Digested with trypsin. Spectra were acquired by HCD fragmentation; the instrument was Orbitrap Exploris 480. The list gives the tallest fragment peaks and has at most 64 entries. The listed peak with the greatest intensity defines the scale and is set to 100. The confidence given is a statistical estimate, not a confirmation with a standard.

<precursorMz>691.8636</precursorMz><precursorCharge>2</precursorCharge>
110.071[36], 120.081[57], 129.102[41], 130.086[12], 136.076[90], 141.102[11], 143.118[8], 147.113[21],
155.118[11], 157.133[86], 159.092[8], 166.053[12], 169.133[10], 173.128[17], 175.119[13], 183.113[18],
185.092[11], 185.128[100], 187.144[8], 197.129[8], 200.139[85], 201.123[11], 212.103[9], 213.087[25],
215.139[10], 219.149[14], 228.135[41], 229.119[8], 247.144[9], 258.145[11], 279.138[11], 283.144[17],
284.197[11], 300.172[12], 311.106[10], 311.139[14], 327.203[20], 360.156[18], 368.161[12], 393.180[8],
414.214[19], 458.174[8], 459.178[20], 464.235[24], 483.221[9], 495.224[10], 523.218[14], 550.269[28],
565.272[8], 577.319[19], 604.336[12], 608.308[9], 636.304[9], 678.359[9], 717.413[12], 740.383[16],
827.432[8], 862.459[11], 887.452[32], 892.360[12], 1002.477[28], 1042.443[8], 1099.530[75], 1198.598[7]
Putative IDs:
1. AIVPDFYLSTEK	near certain, 99%
Modified residues: none | Molecular formula: C65H99N13O20 | Explained intensity: 62% | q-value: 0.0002
Assigned peaks:
185.13: b2
136.08: immonium Y
157.13: a2
1099.53: y9
120.08: immonium F
129.10: y1-H2O
887.45: y7
550.27: y9 2+
1002.48: y8
213.09: internal-PD
464.24: y4
147.11: y1
577.32: y5
183.11: internal-LS-H2O
360.16: internal-PDF
173.13: internal-LS-CO
283.14: internal-FY-CO
740.38: y6
523.22: internal-PDFY
311.14: internal-FY
130.09: y1-NH3
258.15: y2-H2O
185.09: internal-PD-CO
284.20: b3
201.12: internal-LS
169.13: internal-VP-CO
636.30: internal-PDFYL
197.13: internal-VP
1198.60: y10